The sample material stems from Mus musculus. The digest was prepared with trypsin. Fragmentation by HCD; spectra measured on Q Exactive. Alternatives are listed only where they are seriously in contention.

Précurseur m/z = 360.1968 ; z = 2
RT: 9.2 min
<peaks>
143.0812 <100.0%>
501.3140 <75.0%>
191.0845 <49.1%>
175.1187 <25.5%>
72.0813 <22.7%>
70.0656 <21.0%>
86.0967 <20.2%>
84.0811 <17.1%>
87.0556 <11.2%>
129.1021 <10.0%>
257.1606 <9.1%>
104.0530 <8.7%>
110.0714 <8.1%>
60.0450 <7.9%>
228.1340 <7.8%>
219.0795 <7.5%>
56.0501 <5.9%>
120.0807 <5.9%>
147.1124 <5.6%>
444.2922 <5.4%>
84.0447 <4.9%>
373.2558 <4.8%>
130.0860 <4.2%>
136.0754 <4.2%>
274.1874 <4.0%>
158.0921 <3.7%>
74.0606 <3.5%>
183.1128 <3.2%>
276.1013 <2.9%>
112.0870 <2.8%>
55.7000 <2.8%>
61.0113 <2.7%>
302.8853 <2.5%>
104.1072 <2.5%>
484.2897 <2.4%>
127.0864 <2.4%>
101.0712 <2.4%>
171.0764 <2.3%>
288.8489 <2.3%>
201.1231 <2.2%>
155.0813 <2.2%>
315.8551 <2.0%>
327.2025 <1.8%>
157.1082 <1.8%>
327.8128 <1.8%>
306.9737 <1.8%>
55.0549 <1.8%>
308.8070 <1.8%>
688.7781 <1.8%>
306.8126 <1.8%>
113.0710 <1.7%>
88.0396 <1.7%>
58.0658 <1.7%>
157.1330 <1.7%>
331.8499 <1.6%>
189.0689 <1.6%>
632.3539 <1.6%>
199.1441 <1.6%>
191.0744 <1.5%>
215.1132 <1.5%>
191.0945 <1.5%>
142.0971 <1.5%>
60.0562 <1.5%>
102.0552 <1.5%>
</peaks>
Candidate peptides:
1) SMGAVVR [very strong]
Calculated mass: 718.3796 Da
Mass error: -0.8 ppm
Matched intensity: 47%
Bond coverage: 6 of 6
Protein match: NAD(P) transhydrogenase, mitochondrial (Nnt, Q61941)
Residues: 248-254
Species: Mus musculus
Labelled peaks:
60.05 → a1
72.08 → Imm-V
104.05 → Imm-M
112.09 → Imm-R-NH3
157.11 → y1-H2O
158.09 → y1-NH3
175.12 → y1
189.07 → MG internal
191.08 → a2
199.14 → VV internal
219.08 → b2
228.13 → GAV internal
257.16 → y2-NH3
274.19 → y2
276.10 → b3
327.20 → GAVV internal
373.26 → y3
444.29 → y4
484.29 → y5-NH3
501.31 → y5
632.35 → y6